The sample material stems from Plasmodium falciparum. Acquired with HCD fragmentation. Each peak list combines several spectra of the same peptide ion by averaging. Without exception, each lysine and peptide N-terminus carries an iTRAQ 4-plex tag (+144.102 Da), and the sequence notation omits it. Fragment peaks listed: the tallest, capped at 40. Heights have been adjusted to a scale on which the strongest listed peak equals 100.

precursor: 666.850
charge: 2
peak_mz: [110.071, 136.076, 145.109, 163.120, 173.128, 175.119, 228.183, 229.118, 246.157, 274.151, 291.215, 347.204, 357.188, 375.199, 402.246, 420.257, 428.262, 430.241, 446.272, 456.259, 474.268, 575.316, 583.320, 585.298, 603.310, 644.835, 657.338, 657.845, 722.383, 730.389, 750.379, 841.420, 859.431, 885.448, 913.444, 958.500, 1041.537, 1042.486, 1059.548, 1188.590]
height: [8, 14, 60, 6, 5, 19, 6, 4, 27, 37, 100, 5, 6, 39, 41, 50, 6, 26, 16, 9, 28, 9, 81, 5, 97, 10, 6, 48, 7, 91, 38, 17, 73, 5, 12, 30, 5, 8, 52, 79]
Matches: {"ETVEFYEK": "very high"}
Elemental formula: C56[13C]6H93N11[15N]2O19 | Theoretical neutral mass: 1331.6853 Da | Order not shown by the fragments: none
Fragment annotation: 291.215 [y1] | 420.257 [y2] | 583.320 [y3] | 730.389 [y4] | 859.431 [y5] | 958.500 [y6] | 1059.548 [y7] | 274.151 [b1] | 375.199 [b2] | 474.268 [b3] | 603.310 [b4] | 750.379 [b5] | 913.444 [b6] | 1042.486 [b7] | 402.246 [y2-18] | 841.420 [y5-18] | 1041.537 [y7-18] | 357.188 [b2-18] | 456.259 [b3-18] | 585.298 [b4-18] | 246.157 [a1] | 347.204 [a2] | 446.272 [a3] | 575.316 [a4] | 722.383 [a5] | 885.448 [a6] | 657.845 [precursor-18^2] | 229.118 [int VE] | 136.076 [imm(Y)] | 145.109 [whole tag]